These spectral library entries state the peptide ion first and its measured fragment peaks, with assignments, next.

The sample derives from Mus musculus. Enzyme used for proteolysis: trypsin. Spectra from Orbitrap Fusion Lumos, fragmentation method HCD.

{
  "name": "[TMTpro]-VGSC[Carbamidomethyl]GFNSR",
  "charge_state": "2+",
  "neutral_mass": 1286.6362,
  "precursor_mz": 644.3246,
  "msms": [[110.07, 74], [120.08, 68, "F immonium"], [144.05, 63], [149.12, 42], [149.12, 52], [149.13, 97], [149.14, 180], [149.15, 177], [149.16, 105], [149.17, 54], [158.09, 37, "y1-NH3"], [159.09, 39], [175.12, 169, "y1"], [178.05, 134], [178.26, 134], [178.27, 74], [184.07, 49], [210.03, 192], [214.12, 56], [230.17, 149], [232.18, 46], [245.13, 44, "y2-NH3"], [249.99, 46], [305.21, 106, "intact tag"], [321.21, 50], [323.23, 72], [348.26, 80], [359.17, 53, "y3-NH3"], [376.19, 44, "y3"], [376.29, 67, "a1"], [404.28, 159, "b1"], [416.26, 44], [451.32, 65], [580.29, 45, "y5"], [612.32, 107], [612.38, 61], [635.32, 48, "p-H2O++"], [659.35, 78], [660.35, 97], [708.37, 60, "b4"], [729.43, 50], [758.42, 47], [765.39, 127, "b5"], [884.37, 215, "y8"], [884.46, 54, "a6"], [887.98, 61], [912.46, 48, "b6"], [983.44, 61], [1003.48, 51], [1026.51, 44, "b7"], [1058.49, 102], [1074.53, 81], [1109.49, 68], [1110.49, 93], [1115.50, 133], [1127.51, 789], [1131.52, 361], [1131.66, 38], [1132.53, 393], [1132.66, 43], [1133.53, 999], [1133.65, 48], [1156.51, 74], [1161.52, 43]]
}
Probability: 0.99

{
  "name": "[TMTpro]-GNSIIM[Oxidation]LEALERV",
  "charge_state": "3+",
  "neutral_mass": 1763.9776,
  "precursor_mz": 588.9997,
  "msms": [[120.08, 98], [123.10, 32], [136.08, 52], [151.20, 38], [158.96, 64], [159.09, 93], [159.99, 32], [167.47, 38], [168.49, 36], [178.05, 56], [178.26, 999], [178.27, 101], [180.10, 115], [183.11, 54], [184.07, 75], [189.91, 35], [197.13, 53], [210.02, 81], [230.17, 57], [233.13, 84], [240.12, 47], [258.96, 40], [261.13, 120], [273.15, 59], [280.13, 68], [297.16, 87], [305.21, 73, "intact tag"], [380.86, 77], [383.57, 45], [388.29, 88], [395.24, 118], [403.03, 48], [418.30, 65], [451.32, 171], [474.85, 119], [476.28, 86, "b2"], [479.31, 47], [488.28, 67], [516.32, 82, "y4"], [535.31, 88, "a3"], [543.78, 45], [545.30, 132, "y9++"], [563.31, 591, "b3"], [564.40, 62], [567.67, 51, "p-CH4SO+++"], [585.90, 51], [587.35, 266, "y5"], [617.33, 74], [648.40, 159, "a4"], [675.38, 80], [676.40, 572, "b4"], [694.29, 112], [716.40, 255, "y6"], [789.48, 247, "b5"], [807.38, 92], [829.48, 433, "y7"], [850.31, 46], [912.51, 231, "y8-CH4SO"], [967.41, 94], [976.51, 111, "y8"], [1255.30, 48], [1392.74, 59], [1595.68, 52], [1622.72, 50]]
}
Probability: 0.99

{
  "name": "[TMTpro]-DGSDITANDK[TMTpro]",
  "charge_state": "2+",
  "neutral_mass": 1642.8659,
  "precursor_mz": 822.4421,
  "msms": [[101.69, 34], [103.52, 34], [122.32, 36], [138.05, 47], [145.44, 45], [162.67, 43], [178.26, 999], [205.42, 53], [218.70, 52], [230.17, 438], [305.21, 346, "intact tag"], [323.23, 68], [374.18, 64], [388.29, 168], [420.24, 522, "b1"], [451.32, 610, "y1"], [477.26, 73, "b2"], [533.92, 65], [566.35, 212, "y2"], [571.69, 61], [627.00, 58], [679.32, 874, "b4"], [680.39, 316, "y3"], [751.43, 295, "y4"], [764.42, 72, "a5"], [792.40, 388, "b5"], [813.92, 96, "p-NH3++"], [849.43, 79], [852.47, 415, "y5"], [867.28, 73], [875.45, 116, "b6-H2O"], [893.45, 275, "b6"], [945.24, 76], [946.47, 90, "b7-H2O"], [964.49, 234, "b7"], [965.56, 303, "y6"], [1078.54, 129, "b8"], [1193.56, 381, "b9"], [1211.57, 107], [1224.64, 158, "y9"], [1339.67, 105], [1414.71, 96], [1469.72, 101], [1471.73, 111], [1483.73, 215], [1486.74, 207], [1487.75, 289], [1489.76, 335]]
}
Probability: 0.99

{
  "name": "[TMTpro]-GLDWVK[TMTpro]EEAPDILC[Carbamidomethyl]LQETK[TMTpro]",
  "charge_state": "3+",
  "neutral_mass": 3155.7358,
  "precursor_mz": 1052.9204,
  "msms": [[149.07, 97], [149.09, 102], [149.10, 154], [149.11, 124], [149.12, 180], [149.13, 291], [149.14, 462], [149.15, 999], [149.16, 694], [149.17, 453], [149.17, 278], [149.18, 148], [149.19, 145], [149.20, 124], [159.09, 195, "W immonium"], [173.25, 104], [175.12, 170], [178.26, 305], [178.26, 681], [190.81, 113], [210.03, 285], [211.07, 101], [230.17, 480], [305.21, 251, "intact tag"], [362.24, 127, "b1"], [418.30, 295], [419.95, 127], [444.19, 116], [451.32, 685, "y1"], [552.37, 315, "y2"], [561.33, 112], [590.35, 571, "b3"], [619.38, 336], [635.41, 348], [655.71, 115], [681.41, 379, "y3"], [690.45, 147], [717.06, 247], [718.44, 414], [718.92, 225, "b7++"], [769.45, 144], [774.47, 161], [776.43, 180, "b4"], [783.44, 437, "b8++"], [803.47, 388], [809.47, 364, "y4"], [819.47, 154], [875.50, 224, "b5"], [904.50, 193], [919.39, 135], [922.55, 207, "y5"], [925.00, 459, "b11++"], [938.50, 123], [982.05, 172], [1019.54, 133], [1026.55, 219], [1075.09, 828], [1082.59, 166, "y6"], [1105.58, 130], [1105.73, 138], [1106.57, 197], [1278.52, 127], [1363.83, 177], [1558.77, 130]]
}
Probability: 0.99